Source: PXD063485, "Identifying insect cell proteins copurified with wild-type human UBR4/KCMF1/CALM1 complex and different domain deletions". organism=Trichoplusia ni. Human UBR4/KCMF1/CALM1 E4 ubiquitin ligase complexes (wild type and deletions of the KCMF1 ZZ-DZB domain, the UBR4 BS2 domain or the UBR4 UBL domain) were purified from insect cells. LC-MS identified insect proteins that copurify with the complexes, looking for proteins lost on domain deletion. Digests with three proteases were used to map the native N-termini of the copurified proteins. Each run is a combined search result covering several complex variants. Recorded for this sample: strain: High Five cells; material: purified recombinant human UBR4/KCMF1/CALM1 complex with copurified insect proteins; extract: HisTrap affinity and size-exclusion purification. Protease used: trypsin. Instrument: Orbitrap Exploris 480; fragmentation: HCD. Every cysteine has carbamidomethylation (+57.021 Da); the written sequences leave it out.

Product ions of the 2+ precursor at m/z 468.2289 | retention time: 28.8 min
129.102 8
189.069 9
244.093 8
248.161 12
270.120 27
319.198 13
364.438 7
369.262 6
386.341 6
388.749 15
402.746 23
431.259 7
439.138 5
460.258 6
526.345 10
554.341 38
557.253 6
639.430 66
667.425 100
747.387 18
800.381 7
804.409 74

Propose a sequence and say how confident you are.
MGGEELATK, probability 98%

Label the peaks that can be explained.
y1-H2O+ = 129.10, b2+ = 189.07, internal GGE = 244.09, y2+ = 248.16, y3+ = 319.20, y7+ = 747.39, y8+ = 804.41

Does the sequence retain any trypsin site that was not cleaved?
Count: 0.